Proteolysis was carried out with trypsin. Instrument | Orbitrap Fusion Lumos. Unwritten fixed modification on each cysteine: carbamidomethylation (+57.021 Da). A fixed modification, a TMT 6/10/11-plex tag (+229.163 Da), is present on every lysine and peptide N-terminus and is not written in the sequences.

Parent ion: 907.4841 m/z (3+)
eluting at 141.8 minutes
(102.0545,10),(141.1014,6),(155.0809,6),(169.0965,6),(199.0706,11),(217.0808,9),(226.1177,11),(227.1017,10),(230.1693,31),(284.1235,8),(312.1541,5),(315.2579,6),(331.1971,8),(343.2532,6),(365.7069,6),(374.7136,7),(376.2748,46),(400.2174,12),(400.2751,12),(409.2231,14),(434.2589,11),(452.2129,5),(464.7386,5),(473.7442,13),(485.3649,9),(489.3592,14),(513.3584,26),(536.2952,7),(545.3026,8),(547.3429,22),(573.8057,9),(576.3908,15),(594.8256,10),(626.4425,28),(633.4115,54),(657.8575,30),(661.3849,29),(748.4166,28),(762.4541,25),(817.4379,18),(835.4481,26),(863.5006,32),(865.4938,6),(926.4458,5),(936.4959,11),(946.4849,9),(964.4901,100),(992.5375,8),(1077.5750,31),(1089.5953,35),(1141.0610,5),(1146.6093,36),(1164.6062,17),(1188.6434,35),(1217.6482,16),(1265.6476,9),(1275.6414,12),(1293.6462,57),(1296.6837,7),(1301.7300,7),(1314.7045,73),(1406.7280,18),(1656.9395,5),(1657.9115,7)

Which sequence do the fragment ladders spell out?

Precursor (3+) at m/z 907.4841: neutral mass 2719.430 Da.

The y series goes from the C-terminus, and its starting value is water plus a proton (19.018):
y1 376.2748: +357.2570 = K(+229.16)
y2 489.3592: +113.0844 = L/I
y3 576.3908: +87.0316 = S
y4 633.4115: +57.0207 = G
y5 762.4541: +129.0426 = E
y6 863.5006: +101.0465 = T
y7 992.5375: +129.0369 = E
y8 1089.5953: +97.0578 = P
y9 1146.6093: +57.0140 = G
y10 1217.6482: +71.0389 = A
y11 1314.7045: +97.0563 = P
Whole peptide (MH+) minus the last y ion: 1405.73 = a gap that this step does not resolve

Series: b; read from: N-terminus; start: a proton (1.007):
b2 434.2589: +433.2516 = possibly F + G, after taking off the terminal +229.16
b3 547.3429: +113.0840 = L/I
b4 661.3849: +114.0420 = N
b5 748.4166: +87.0317 = S
b6 835.4481: +87.0315 = S
b7 964.4901: +129.0420 = E
b8 1077.5750: +113.0849 = L/I
b9 1164.6062: +87.0312 = S
b10 1293.6462: +129.0400 = E
b11 1406.7280: +113.0818 = L/I

Combined: <433.2516>LNSSELSELPAGPETEGSLK. These steps give only the mass of each gap. Each L may be isoleucine.

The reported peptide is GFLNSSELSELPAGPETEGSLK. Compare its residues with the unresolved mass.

(+229.16)-GF weighs 433.253, for the gap of 433.2516.
Peptide mass: 2719.432 Da (calculated).

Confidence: 99%
Explained peaks: 376.2748 -> y(1), 489.3592 -> y(2), 576.3908 -> y(3), 633.4115 -> y(4), 762.4541 -> y(5), 863.5006 -> y(6), 992.5375 -> y(7), 1089.5953 -> y(8), 545.3026 -> y(8)++, 1146.6093 -> y(9), 1217.6482 -> y(10), 1314.7045 -> y(11), 657.8575 -> y(11)++, 434.2589 -> b(2), 547.3429 -> b(3), 661.3849 -> b(4), 748.4166 -> b(5), 835.4481 -> b(6), 964.4901 -> b(7), 1077.5750 -> b(8), 1164.6062 -> b(9), 1293.6462 -> b(10), 1406.7280 -> b(11), 536.2952 -> y(8)-H2O++, 1296.6837 -> y(11)-H2O, 817.4379 -> b(6)-H2O, 946.4849 -> b(7)-H2O, 1275.6414 -> b(10)-H2O, 936.4959 -> a(7), 1265.6476 -> a(10), 141.1014 -> int. PA-CO, 155.0809 -> int. GP, 169.0965 -> int. PA, 199.0706 -> int. SE-H2O, 217.0808 -> int. SE, 226.1177 -> int. PAG, 227.1017 -> int. PE, 284.1235 -> int. GPE, 452.2129 -> int. PAGPE, 102.0545 -> immonium E, 230.1693 -> whole tag